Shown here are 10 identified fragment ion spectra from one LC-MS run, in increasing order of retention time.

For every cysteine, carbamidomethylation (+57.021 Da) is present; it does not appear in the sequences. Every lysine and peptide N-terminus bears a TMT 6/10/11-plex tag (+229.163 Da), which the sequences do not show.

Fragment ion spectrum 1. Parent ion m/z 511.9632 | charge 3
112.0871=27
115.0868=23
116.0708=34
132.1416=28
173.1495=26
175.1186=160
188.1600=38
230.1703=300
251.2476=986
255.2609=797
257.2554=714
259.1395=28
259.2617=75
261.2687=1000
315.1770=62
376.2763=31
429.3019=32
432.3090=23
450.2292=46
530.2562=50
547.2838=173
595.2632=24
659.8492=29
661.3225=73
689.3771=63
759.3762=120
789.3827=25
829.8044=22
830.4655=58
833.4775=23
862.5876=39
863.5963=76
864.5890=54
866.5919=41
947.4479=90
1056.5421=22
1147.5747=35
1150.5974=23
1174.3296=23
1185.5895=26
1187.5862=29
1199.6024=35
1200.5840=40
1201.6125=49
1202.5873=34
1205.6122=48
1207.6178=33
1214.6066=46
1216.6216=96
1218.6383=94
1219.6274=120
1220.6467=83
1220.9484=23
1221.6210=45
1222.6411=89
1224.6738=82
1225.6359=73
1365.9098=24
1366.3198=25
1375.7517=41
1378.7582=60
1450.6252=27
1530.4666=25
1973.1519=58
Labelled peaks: {"y1": 175.1186, "y4": 450.2292, "y5": 547.2838, "y6": 661.3225, "y7": 789.3827, "y9": 947.4479, "y2-NH3": 259.1395, "y5-NH3": 530.2562, "imm R-NH3": 112.0871, "tag ion": 230.1703}
Peptide call: KGTQNPSSTR
Reliability: 0.90
Modifications: only the fixed ones
Share of listed intensity explained: 14%
Backbone bonds with an ion: 6 of 9
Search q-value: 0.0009
Species: Mytilus galloprovincialis
Residues the ladder does not order: G2-T3, S7-T9

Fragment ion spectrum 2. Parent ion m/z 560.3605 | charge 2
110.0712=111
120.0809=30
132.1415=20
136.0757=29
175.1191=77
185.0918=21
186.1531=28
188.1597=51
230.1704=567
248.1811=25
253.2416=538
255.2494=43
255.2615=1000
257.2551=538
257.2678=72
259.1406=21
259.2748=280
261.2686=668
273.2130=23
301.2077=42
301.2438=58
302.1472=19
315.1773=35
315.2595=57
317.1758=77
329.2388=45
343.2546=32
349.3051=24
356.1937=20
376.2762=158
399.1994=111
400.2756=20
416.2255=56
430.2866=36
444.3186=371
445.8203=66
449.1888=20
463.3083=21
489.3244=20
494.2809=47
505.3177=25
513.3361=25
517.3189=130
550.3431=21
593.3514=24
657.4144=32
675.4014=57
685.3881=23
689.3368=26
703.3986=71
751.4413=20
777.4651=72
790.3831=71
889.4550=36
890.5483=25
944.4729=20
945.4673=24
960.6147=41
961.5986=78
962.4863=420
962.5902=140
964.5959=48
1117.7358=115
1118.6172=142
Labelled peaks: {"y1": 376.2762, "y2": 463.3083, "y3": 550.3431, "y6": 777.4651, "b1": 343.2546, "b2": 400.2756, "b5": 657.4144, "a1": 315.2595, "tag ion": 230.1704}
Peptide call: IGGISSK
Reliability: 0.90
Modifications: only the fixed ones
Share of listed intensity explained: 14%
Backbone bonds with an ion: 5 of 6
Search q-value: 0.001
Species: Mytilus galloprovincialis
Residues the ladder does not order: G3-I4

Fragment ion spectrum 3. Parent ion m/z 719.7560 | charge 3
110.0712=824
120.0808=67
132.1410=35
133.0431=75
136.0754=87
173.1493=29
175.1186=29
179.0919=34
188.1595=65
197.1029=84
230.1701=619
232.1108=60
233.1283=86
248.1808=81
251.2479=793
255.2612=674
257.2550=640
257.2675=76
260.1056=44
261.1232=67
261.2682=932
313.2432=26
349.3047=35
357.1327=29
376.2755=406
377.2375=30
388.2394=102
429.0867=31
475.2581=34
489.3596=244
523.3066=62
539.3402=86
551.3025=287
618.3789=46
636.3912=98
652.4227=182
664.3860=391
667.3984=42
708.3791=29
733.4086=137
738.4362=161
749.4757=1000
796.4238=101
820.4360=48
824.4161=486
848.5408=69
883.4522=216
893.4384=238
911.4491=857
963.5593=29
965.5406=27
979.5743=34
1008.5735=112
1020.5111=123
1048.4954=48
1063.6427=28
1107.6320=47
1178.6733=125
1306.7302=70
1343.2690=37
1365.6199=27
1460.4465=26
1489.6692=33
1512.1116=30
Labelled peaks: {"y1": 376.2755, "y2": 539.3402, "y3": 667.3984, "y4": 738.4362, "y6": 979.5743, "y10 3+": 475.2581, "b1": 377.2375, "b5": 1063.6427, "b6": 1178.6733, "b7": 1306.7302, "imm F": 120.0808, "imm Y": 136.0754, "tag ion": 230.1701}
Peptide call: FKLTDDQIAQYK
Reliability: 0.90
Modifications: only the fixed ones
Share of listed intensity explained: 15%
Backbone bonds with an ion: 9 of 11
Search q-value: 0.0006
Species: Mytilus galloprovincialis
Residues the ladder does not order: L3-D5
Apparently also in the isolation window: GTYLCSHVCVPYLK [z=3] - b2 388.2394, y2 489.3596, b3 551.3025, y3 652.4227, b4 664.3860, y4 749.4757, b5 824.4161, y5 848.5408, b6 911.4491, y6 1008.5735

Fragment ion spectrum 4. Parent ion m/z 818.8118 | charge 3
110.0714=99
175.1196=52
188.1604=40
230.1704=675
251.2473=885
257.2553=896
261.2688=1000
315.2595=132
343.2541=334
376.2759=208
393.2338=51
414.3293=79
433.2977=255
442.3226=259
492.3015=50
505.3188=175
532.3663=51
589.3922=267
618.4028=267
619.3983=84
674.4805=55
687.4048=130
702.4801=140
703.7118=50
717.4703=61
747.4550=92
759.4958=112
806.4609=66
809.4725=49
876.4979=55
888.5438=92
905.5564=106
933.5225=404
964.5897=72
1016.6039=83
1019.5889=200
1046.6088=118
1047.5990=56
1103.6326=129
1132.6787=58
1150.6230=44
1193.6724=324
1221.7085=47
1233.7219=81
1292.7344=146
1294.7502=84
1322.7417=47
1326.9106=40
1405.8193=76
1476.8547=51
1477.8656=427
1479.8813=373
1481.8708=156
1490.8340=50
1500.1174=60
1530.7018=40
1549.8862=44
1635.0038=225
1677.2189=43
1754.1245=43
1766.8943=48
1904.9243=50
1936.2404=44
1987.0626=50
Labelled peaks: {"y1": 376.2759, "y2": 505.3188, "y3": 618.4028, "y4": 717.4703, "y6": 905.5564, "y7": 1019.5889, "y8": 1132.6787, "y9": 1233.7219, "y11": 1490.8340, "b1": 393.2338, "b2": 492.3015, "b4": 964.5897, "b6": 1221.7085, "b7": 1322.7417, "b9": 1549.8862, "a7": 1294.7502, "tag ion": 230.1704}
Peptide call: YVKDWATINSTVLEK
Reliability: 0.90
Modifications: only the fixed ones
Share of listed intensity explained: 22%
Backbone bonds with an ion: 11 of 14
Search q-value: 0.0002
Species: Mytilus galloprovincialis
Residues the ladder does not order: K3-D4, W5-A6, S10-T11

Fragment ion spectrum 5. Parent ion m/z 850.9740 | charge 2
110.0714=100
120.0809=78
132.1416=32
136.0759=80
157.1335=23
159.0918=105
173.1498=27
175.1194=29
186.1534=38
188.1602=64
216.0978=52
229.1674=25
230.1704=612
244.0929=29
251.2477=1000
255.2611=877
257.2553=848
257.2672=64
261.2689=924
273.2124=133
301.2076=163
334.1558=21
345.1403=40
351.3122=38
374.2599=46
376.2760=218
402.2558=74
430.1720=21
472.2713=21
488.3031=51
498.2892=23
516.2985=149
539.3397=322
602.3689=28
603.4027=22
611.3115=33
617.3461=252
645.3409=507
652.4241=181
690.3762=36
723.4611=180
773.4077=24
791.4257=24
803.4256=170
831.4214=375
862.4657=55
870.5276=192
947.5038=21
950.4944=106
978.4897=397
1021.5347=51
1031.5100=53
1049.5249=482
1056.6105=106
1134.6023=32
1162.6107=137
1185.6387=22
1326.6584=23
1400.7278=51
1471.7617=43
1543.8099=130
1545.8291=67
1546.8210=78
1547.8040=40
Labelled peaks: {"y1": 376.2760, "y2": 539.3397, "y3": 652.4241, "y4": 723.4611, "y5": 870.5276, "y6": 1056.6105, "b1": 301.2076, "b2": 402.2558, "b3": 516.2985, "b4": 645.3409, "b5": 831.4214, "b6": 978.4897, "b7": 1049.5249, "b8": 1162.6107, "b3-H2O": 498.2892, "b7-H2O": 1031.5100, "a1": 273.2124, "a2": 374.2599, "a3": 488.3031, "a4": 617.3461, "a5": 803.4256, "a6": 950.4944, "a7": 1021.5347, "internal-TN": 216.0978, "internal-NE": 244.0929, "internal-WF": 334.1558, "internal-TNE": 345.1403, "internal-NEW": 430.1720, "imm F": 120.0809, "imm Y": 136.0759, "imm W": 159.0918, "tag ion": 230.1704}
Peptide call: ATNEWFAIYK
Reliability: 0.99
Modifications: only the fixed ones
Share of listed intensity explained: 53%
Backbone bonds with an ion: 9 of 9
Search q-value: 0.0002
Species: Mytilus galloprovincialis
Residues the ladder does not order: none

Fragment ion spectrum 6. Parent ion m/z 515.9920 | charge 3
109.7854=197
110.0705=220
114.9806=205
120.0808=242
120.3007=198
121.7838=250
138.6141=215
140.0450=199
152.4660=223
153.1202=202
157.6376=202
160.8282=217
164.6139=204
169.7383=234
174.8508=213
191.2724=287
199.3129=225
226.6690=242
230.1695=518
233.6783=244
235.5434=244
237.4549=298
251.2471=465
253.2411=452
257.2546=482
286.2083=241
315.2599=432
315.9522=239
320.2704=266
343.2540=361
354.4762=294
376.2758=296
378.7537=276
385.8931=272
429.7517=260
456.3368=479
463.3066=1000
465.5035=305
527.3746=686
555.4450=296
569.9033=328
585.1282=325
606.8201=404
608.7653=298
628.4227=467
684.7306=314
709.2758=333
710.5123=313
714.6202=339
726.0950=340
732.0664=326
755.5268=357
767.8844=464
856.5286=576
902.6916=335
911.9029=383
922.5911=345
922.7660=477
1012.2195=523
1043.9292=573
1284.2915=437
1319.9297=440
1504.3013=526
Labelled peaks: {"y1": 376.2758, "y2": 463.3066, "b1": 343.2540, "b2": 456.3368, "b3": 527.3746, "b4": 628.4227, "b6": 856.5286, "a1": 315.2599, "tag ion": 230.1695}
Peptide call: LLATIDNLSK
Reliability: 0.99
Modifications: only the fixed ones
Share of listed intensity explained: 22%
Backbone bonds with an ion: 7 of 9
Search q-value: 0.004
Species: Mytilus galloprovincialis
Residues the ladder does not order: I5-D6, N7-L8

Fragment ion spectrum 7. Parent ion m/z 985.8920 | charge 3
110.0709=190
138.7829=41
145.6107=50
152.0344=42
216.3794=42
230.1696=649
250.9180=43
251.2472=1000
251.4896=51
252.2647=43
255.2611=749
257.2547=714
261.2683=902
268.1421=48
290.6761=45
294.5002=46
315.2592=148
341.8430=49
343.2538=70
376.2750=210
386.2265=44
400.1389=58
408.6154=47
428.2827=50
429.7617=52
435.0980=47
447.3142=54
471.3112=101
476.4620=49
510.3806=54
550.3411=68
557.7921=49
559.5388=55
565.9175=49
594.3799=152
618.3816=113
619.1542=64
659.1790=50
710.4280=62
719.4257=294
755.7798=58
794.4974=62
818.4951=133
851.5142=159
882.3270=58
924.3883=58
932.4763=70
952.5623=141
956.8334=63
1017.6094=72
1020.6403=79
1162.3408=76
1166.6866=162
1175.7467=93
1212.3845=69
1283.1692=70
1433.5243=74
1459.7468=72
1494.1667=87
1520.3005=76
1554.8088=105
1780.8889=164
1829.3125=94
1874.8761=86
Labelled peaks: {"y1": 376.2750, "y2": 447.3142, "y3": 594.3799, "y5": 794.4974, "y6": 851.5142, "y7": 952.5623, "y9": 1166.6866, "y13": 1554.8088, "y15": 1780.8889, "b1": 343.2538, "b3": 471.3112, "b4": 618.3816, "b5": 719.4257, "b6": 818.4951, "b7": 1175.7467, "a1": 315.2592, "tag ion": 230.1696}
Peptide call: LGAFTVKPETGDDITTGSLFAK
Reliability: 0.99
Modifications: only the fixed ones
Share of listed intensity explained: 32%
Backbone bonds with an ion: 14 of 21
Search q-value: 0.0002
Species: Mytilus galloprovincialis
Residues the ladder does not order: G2-A3, P8-E9, T10-D13, I14-T15, S18-L19

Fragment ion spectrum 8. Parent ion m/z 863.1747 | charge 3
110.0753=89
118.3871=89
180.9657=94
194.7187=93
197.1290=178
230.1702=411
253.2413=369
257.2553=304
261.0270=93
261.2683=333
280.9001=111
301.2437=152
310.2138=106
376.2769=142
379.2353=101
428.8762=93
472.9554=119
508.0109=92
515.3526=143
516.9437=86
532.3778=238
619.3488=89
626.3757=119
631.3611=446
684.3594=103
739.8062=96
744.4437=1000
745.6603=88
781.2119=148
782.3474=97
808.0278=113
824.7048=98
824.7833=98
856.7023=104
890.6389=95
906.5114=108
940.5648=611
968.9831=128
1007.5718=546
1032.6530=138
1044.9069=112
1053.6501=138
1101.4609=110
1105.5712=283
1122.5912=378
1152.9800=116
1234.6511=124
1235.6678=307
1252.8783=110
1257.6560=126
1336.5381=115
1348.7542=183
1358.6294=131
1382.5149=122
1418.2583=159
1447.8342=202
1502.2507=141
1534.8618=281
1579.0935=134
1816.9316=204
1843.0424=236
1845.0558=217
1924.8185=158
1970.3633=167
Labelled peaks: {"y1": 376.2769, "y2": 532.3778, "y6": 906.5114, "y7": 1007.5718, "y8": 1122.5912, "y9": 1235.6678, "y10": 1348.7542, "y11": 1447.8342, "y12": 1534.8618, "b4": 631.3611, "b5": 744.4437, "b7": 940.5648, "b8": 1053.6501, "y2-NH3": 515.3526, "y8-NH3": 1105.5712, "a1": 301.2437, "internal-PV": 197.1290, "internal-LPV": 310.2138, "tag ion": 230.1702}
Peptide call: VQSSLPVISVILDTSTADRK
Reliability: 0.99
Modifications: only the fixed ones
Share of listed intensity explained: 49%
Backbone bonds with an ion: 12 of 19
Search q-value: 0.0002
Species: Mytilus galloprovincialis
Residues the ladder does not order: V1-S4, P6-V7, S15-D18

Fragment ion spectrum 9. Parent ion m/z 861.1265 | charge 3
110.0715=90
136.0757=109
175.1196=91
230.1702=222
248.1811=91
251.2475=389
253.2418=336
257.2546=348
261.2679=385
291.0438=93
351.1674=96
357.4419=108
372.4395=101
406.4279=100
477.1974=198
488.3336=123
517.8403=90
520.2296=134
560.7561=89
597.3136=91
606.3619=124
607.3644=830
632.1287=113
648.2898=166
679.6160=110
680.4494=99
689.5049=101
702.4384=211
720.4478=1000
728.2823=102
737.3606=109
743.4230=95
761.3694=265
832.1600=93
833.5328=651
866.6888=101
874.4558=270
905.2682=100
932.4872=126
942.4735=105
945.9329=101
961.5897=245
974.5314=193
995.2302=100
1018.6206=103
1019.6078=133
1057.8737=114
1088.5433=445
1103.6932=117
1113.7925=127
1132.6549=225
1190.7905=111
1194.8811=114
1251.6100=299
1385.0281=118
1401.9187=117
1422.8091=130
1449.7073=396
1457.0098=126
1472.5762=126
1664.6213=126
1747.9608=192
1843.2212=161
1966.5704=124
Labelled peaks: {"y1": 175.1196, "y4": 520.2296, "y5": 648.2898, "y6": 761.3694, "y7": 874.4558, "y9": 1088.5433, "y10": 1251.6100, "y12": 1449.7073, "b3": 607.3644, "b4": 720.4478, "b5": 833.5328, "b6": 961.5897, "b7": 1018.6206, "b8": 1132.6549, "b4-H2O": 702.4384, "internal-PTYD": 477.1974, "imm Y": 136.0757, "tag ion": 230.1702}
Peptide call: YLTILQGNPTYDVLIQANCR
Reliability: 0.99
Modifications: only the fixed ones
Share of listed intensity explained: 48%
Backbone bonds with an ion: 13 of 19
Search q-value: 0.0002
Species: Mytilus galloprovincialis
Residues the ladder does not order: Y1-T3, P9-T10, D12-V13, A17-C19

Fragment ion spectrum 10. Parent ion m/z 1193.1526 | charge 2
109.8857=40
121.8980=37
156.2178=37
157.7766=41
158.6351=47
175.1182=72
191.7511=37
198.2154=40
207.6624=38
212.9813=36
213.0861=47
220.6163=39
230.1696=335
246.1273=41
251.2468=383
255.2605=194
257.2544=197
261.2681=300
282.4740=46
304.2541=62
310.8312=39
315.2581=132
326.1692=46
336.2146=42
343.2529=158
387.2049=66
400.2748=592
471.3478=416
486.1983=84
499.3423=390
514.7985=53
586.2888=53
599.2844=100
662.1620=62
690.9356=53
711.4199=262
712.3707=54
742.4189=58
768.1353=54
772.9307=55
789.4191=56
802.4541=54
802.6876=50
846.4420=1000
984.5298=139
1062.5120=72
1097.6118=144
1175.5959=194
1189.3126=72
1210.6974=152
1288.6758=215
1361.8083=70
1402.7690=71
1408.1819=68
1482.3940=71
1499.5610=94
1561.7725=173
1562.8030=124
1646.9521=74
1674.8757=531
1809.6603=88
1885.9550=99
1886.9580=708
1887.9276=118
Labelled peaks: {"y1": 175.1182, "y7": 789.4191, "y8": 846.4420, "y10": 1062.5120, "y11": 1175.5959, "y12": 1288.6758, "y15": 1674.8757, "y17": 1886.9580, "b1": 343.2529, "b2": 400.2748, "b3": 499.3423, "b5": 711.4199, "b7": 984.5298, "b8": 1097.6118, "b9": 1210.6974, "y5-NH3": 586.2888, "a1": 315.2581, "a3": 471.3478, "internal-PD": 213.0861, "internal-PDI": 326.1692, "internal-ICL": 387.2049, "internal-PDIC": 486.1983, "internal-PDICL": 599.2844, "internal-PDICLI": 712.3707, "tag ion": 230.1696}
Peptide call: LGVPDICLILTDGVSNINSR
Reliability: 0.99
Modifications: only the fixed ones
Share of listed intensity explained: 65%
Backbone bonds with an ion: 11 of 19
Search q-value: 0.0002
Species: Mytilus galloprovincialis
Residues the ladder does not order: P4-D5, I6-C7, T11-D12, V14-S19

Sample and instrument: The specimen is from Mytilus galloprovincialis. Protein cleavage by trypsin. Run on LTQ Orbitrap Elite.